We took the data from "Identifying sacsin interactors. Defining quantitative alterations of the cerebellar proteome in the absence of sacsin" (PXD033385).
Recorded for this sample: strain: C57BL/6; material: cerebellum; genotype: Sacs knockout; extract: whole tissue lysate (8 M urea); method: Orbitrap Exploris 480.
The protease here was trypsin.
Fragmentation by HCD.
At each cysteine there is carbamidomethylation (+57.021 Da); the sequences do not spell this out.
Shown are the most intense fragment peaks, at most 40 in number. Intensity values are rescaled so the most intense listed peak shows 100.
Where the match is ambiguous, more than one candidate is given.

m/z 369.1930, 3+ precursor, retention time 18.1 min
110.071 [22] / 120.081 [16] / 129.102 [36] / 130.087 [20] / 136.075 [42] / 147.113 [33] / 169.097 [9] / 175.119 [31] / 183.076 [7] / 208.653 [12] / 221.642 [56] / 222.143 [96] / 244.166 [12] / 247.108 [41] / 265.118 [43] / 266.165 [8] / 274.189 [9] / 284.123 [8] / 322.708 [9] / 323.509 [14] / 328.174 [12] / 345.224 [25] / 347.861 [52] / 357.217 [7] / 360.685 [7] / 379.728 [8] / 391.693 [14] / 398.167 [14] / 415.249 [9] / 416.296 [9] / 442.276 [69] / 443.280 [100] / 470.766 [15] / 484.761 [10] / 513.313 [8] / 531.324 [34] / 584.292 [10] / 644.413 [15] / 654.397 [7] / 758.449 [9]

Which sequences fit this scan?
M[Oxidation]EANIDRIK
P(correct): 99%

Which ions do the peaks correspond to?
129.102 y1-H2O
130.087 y1-NH3
147.113 y1
208.653 y3(2+)
266.165 y4(2+)
284.123 b3-CH4SO
322.708 y5(2+)
347.861 precursor-CH4SO(3+)
379.728 y6(2+)
398.167 b4-CH4SO
415.249 y7(2+)
416.296 y3
470.766 y8-H2O(2+)
513.313 y4-H2O
531.324 y4
644.413 y5
758.449 y6

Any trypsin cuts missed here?
Cleavage was missed after R7, for a total of 1.

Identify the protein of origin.
Guanine nucleotide-binding protein G(I)/G(S)/G(O) subunit gamma-2 (GNG2, P59768, Homo sapiens), residues 21 to 29.

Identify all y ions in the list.
y1, y3, y4, y5, y6 and y7.

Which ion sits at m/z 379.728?
m/z 379.728: y6(2+), the last 6 residues (NIDRIK), charge 2+.